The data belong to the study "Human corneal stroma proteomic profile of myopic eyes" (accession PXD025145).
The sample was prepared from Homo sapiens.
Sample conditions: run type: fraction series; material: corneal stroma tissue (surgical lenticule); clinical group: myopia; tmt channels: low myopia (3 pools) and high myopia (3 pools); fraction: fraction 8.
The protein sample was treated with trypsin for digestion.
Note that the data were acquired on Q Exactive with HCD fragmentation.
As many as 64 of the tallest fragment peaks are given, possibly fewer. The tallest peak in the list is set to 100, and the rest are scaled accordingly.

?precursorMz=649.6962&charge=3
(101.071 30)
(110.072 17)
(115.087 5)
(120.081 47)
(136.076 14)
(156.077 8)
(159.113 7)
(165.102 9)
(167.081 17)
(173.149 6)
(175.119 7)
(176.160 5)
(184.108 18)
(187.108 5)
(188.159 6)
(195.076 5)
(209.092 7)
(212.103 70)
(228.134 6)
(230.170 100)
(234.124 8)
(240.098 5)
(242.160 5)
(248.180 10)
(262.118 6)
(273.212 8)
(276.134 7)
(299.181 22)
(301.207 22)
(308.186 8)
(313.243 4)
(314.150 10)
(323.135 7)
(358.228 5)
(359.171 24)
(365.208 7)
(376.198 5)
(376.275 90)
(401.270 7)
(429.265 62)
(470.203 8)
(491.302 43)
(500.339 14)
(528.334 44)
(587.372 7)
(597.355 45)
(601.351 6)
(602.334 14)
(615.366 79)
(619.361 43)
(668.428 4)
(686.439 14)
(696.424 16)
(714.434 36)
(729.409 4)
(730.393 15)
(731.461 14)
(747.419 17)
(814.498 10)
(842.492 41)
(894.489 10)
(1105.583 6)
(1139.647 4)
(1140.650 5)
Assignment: [+229.1629]-AQVSVQPNFQQDK[+229.1629] (firm)
Modified residues: a TMT 6/10/11-plex tag on the N-terminus and a TMT 6/10/11-plex tag on K13
Molecular formula: C80[13C]8H141N21[15N]2O26
Theoretical neutral mass: 1946.0627 Da
Error: +2.1 ppm
Explained intensity: 82%
Backbone bonds with an ion: 11 of 12
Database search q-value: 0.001
Protein: Prostaglandin-H2 D-isomerase (PTGDS, P41222)
Organism: Homo sapiens
Measured neutral mass: 1946.067 Da
Peak identities: cleaved tag = 230.170; y1 = 376.275; b4 = 615.366; PN internal = 212.103; b2 = 429.265; Imm-F = 120.081; b4-H2O = 597.355; b3 = 528.334; y2 = 491.302; y3 = 619.361; b6 = 842.492; b5 = 714.434; Imm-Q = 101.071; PNF internal = 359.171; b1 = 301.207; PN-CO internal = 184.108; y4 = 747.419; b5-H2O = 696.424; y4-NH3 = 730.393; a3 = 500.339; a5 = 686.439; y3-NH3 = 602.334; y5 = 894.489; a6 = 814.498; a1 = 273.212; NF-CO internal = 234.124; y4-H2O++ = 365.208; VS-CO internal = 159.113; a2 = 401.270; FQ internal = 276.134; a4 = 587.372; NF internal = 262.118; y7 = 1105.583; QV internal = 228.134; y3-H2O = 601.351; VS internal = 187.108; y4-H2O = 729.409